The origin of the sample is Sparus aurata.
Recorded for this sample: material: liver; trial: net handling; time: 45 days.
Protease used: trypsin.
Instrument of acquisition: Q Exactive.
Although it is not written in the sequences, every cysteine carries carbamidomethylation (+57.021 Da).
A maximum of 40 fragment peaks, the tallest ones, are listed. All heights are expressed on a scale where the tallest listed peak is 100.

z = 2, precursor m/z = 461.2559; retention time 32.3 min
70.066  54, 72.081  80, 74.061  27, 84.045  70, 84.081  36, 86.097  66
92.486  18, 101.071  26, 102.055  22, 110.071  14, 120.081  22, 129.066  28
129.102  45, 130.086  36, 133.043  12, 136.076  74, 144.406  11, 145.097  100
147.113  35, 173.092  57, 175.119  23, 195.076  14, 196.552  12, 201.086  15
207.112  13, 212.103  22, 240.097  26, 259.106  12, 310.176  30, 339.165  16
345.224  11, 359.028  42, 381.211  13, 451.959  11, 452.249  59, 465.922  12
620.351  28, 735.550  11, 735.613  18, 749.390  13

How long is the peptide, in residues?
8 amino acid residues.

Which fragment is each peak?
147.113: y1 +K, 310.176: y2 +Y, 381.211: y3 +A, 452.249: y4 +A, 129.102: y1-H2O, 130.086: y1-NH3, 240.097: b2-H2O, 339.165: b3-H2O, 101.071: a1, 72.081: imm. V, 84.045: imm. E-H2O, 84.081: imm. K-NH3, 86.097: imm. L/I, 102.055: imm. E, 136.076: imm. Y

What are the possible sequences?
QEVIAAYK
Conf.: 0.98

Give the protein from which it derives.
Annexin (ANXA6, A0A671U3G9), residues 53 to 60.

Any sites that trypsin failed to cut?
There are none.